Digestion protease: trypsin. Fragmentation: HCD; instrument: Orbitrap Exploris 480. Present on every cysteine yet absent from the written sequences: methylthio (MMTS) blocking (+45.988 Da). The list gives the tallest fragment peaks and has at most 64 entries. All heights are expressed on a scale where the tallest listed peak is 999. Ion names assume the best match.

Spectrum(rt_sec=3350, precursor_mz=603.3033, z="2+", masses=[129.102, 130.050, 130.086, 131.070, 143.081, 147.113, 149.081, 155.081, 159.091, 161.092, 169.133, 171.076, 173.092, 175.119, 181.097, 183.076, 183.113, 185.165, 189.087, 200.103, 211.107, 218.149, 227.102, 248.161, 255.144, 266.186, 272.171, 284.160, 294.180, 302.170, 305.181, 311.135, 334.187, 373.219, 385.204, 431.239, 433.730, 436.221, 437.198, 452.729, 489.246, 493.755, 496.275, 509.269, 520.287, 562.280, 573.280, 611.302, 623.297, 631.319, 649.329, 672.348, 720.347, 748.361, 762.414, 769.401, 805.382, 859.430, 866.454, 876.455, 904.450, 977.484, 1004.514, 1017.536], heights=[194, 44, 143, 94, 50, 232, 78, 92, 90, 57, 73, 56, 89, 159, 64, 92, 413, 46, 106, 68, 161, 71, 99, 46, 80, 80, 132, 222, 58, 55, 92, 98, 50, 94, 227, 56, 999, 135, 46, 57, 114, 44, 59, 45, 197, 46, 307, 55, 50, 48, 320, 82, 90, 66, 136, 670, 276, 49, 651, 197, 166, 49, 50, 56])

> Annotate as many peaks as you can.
{"129.102": "y1-H2O", "130.086": "y1-NH3", "147.113": "y1", "183.113": "a2", "211.107": "b2", "218.149": "y2", "227.102": "EP internal", "294.180": "PPV internal", "305.181": "y3", "334.187": "PVH internal", "385.204": "y7(2+)", "431.239": "PPVH internal", "433.730": "y8(2+)", "436.221": "y4", "437.198": "b4", "489.246": "y9-H2O(2+)", "562.280": "PPVHM internal", "573.280": "y5", "623.297": "PVHMSA internal", "672.348": "y6", "769.401": "y7", "866.454": "y8", "977.484": "y9-H2O"}

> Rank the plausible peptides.
(-17.03)-QVEPPVHMSAK (secure, 99%)
Likely also present: STLVGHDTFTK, charge 2, m/z 603.31; its peaks: b2 189.087, y2 248.161, b3 302.170, y4 496.275, y5 611.302, y6 748.361, y7 805.382, y8 904.450, y9 1017.536